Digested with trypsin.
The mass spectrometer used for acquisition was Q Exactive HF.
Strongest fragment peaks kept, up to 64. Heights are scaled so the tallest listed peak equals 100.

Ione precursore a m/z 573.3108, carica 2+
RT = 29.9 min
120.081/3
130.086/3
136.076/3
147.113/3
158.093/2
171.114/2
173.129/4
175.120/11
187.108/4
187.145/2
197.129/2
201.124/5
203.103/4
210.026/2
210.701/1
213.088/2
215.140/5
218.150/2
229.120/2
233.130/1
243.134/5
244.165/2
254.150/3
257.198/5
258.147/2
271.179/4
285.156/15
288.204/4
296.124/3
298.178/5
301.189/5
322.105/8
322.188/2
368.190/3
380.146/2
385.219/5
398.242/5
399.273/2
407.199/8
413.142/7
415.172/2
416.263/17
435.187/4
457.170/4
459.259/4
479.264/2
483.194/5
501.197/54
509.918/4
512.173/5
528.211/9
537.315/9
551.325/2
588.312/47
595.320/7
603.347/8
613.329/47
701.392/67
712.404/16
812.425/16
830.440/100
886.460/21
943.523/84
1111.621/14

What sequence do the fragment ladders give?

At charge 2+, a precursor m/z of 573.3108 gives a neutral mass of 1144.607 Da.

Stepping through the y ions from the C-terminus, beginning from water plus a proton (19.018):
y1 175.120: +156.102 = R
y3 416.263: +241.143 = a gap (could be L/I + Q, in either order)
y5 588.312: +172.049 = a gap (could be D + G, in either order)
y6 701.392: +113.080 = L/I
y7 830.440: +129.048 = E
y8 943.523: +113.083 = L/I
Remainder from the last y ion to MH+: 202.09 = a gap (could be A + M, or T + T, in either order)

Reading, N- to C-terminus: (202.09 Da)LEL(172.049 Da)(241.143 Da)R (unresolved stretches are given as masses). I and L are not distinguished.

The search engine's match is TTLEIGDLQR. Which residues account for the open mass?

The gap of 202.09 is TT, calculated 202.095.
The gap of 172.049 is GD, calculated 172.048.
The gap of 241.143 is LQ, calculated 241.143.
Calculated mass 1144.609 Da; observed 1144.607 Da.

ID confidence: 98%
Fragment assignments:
| m/z | ion |
|---|---|
| 830.440 | y7 |
| 943.523 | y8 |
| 701.392 | y6 |
| 588.312 | y5 |
| 416.263 | y3 |
| 812.425 | y7-H2O |
| 175.120 | y1 |
| 298.178 | b3-H2O |
| 243.134 | int(LE) |
| 215.140 | int(TL) |
| 201.124 | int(DL-CO) |
| 203.103 | b2 |
| 171.114 | int(IG) |
| 229.120 | int(DL) |
| 158.093 | y1-NH3 |
| 187.145 | int(TL-CO) |
| 197.129 | int(TL-H2O) |